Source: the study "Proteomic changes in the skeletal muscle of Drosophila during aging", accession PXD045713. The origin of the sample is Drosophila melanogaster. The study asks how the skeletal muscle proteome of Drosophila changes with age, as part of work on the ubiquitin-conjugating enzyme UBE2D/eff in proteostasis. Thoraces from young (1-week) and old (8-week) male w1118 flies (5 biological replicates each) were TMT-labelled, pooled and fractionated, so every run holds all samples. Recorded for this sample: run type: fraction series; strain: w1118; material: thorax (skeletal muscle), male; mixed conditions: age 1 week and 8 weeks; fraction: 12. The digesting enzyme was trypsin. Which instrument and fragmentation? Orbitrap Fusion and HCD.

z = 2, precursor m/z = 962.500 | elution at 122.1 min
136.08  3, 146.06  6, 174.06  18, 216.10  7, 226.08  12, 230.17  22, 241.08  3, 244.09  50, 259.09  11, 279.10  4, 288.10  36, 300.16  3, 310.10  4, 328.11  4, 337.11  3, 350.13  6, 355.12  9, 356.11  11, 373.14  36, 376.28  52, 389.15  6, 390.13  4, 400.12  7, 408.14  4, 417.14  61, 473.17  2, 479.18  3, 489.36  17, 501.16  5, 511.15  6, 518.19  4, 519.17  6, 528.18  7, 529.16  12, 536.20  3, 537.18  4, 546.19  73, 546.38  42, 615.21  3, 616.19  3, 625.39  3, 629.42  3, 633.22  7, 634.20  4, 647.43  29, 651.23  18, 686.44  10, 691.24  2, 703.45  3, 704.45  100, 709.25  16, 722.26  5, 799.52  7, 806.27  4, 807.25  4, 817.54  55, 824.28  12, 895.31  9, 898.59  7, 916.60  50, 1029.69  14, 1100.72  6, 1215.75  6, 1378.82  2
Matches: {"[Acetyl]-MNEEYDAIVLGTGLK[TMT6plex]": "secure, 99%"}
Molecular formula: C82[13C]4H139N18[15N]O28S; Theoretical neutral mass: 1922.9862 Da; Source protein: Rab GDP dissociation inhibitor (Gdi, Q9VLB7); Protein positions: 1-15; Protein's organism: Drosophila melanogaster; Observed mass: 1922.985 Da; Residues whose order the peaks leave open: none
Peak annotations:
704.45 y5
546.19 b4
417.14 b3
817.54 y6
376.28 y1
916.60 y7
244.09 NE internal
546.38 y3
373.14 NEE internal
288.10 b2
647.43 y4
230.17 intact tag
174.06 b1
489.36 y2
709.25 b5
1029.69 y8
824.28 b6
529.16 b4-NH3
226.08 NE-H2O internal
259.09 EE internal
686.44 y5-H2O
355.12 NEE-H2O internal
895.31 b7
528.18 b4-H2O
799.52 y6-H2O
898.59 y7-H2O
400.12 b3-NH3
216.10 GTG internal
146.06 a1
389.15 a3
350.13 YDA internal
1100.72 y9
1215.75 y10
518.19 a4
807.25 b6-NH3
806.27 b6-H2O
537.18 EEYD internal
279.10 YD internal
390.13 EYD-H2O internal
408.14 EYD internal
536.20 NEEY internal
136.08 immonium Y
479.18 EYDA internal
241.08 EE-H2O internal
629.42 y4-H2O
300.16 DAI internal
691.24 b5-H2O
1378.82 y11